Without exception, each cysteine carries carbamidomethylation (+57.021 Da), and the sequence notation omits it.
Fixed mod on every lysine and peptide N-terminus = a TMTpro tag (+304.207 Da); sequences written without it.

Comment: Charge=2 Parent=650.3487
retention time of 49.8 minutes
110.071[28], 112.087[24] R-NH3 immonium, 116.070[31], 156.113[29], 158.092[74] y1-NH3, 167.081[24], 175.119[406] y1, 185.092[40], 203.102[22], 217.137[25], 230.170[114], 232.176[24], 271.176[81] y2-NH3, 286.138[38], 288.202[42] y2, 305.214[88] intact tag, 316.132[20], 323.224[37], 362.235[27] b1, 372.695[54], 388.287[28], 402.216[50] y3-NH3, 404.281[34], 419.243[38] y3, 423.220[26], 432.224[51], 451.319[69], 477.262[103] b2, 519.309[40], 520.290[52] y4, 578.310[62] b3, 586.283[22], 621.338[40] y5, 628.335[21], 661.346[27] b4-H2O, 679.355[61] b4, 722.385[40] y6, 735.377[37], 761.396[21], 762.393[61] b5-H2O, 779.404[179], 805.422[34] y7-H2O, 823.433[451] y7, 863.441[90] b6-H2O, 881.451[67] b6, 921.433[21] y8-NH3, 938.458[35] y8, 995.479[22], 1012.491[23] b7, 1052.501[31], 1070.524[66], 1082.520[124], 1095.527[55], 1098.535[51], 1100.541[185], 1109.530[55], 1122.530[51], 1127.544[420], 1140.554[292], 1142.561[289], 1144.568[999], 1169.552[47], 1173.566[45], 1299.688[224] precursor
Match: GDTTTTMLR (prob. 99%)
Modifications: only the fixed ones
Molecular formula: C47[13C]7H95N13[15N]2O19S
Cleavages seen: 8 of 8
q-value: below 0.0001
From protein: Collagen alpha-1(XII) chain (Col12a1, Q60847)
Residues the ladder does not order: none

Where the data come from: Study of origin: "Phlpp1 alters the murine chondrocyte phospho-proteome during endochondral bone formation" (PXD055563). In terms of species, the sample is from Mus musculus. Sample conditions: material: chondrocytes; extract: total protein (unenriched); fraction: 09. The peptides result from digestion with trypsin. MS/MS acquired on Orbitrap Fusion Lumos.